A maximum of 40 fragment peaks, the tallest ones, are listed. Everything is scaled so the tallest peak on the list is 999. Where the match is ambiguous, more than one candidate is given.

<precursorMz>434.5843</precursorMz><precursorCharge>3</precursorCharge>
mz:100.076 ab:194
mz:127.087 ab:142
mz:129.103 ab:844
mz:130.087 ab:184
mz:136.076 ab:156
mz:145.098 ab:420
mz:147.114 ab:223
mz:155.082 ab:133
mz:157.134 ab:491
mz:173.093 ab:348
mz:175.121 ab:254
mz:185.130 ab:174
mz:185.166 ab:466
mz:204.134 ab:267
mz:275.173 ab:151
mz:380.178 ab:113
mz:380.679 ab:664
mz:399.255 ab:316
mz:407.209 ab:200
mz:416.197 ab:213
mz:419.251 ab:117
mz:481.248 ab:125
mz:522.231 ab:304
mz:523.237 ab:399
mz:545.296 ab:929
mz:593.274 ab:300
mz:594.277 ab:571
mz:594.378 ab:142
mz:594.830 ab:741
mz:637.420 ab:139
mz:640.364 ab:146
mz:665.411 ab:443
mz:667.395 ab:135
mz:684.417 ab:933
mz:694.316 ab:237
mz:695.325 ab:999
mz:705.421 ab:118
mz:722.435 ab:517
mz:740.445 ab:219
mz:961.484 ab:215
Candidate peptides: {"LVKKEEEKEGI": 0.90}
Calculated monoisotopic mass: 1300.7238 Da
Error: +5.6 ppm
Share of listed intensity explained: 18%
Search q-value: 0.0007
From protein: 2-isopropylmalate synthase (leuA, Q726X5)
Species: Nitratidesulfovibrio vulgaris
Interpreted peaks: 185.166 a2, 481.248 y8^2, 545.296 y9^2, 594.830 y10^2, 961.484 y8
Likely also present: ALGRPVAGK (2+), giving 147.114 y1, 185.130 b2, 204.134 y2, 275.173 y3, 665.411 b7, 684.417 y7, 722.435 b8

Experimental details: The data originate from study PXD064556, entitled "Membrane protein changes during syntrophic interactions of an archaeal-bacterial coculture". The study covers Nitratidesulfovibrio vulgaris str. Hildenborough and Methanococcus maripaludis S2. The sample: material: whole cells; medium: CCMA medium, anaerobic, 37 °C; time: stationary phase. Digestion enzyme: trypsin. Instrument used: Orbitrap Exploris 480. Fragmentation used: HCD.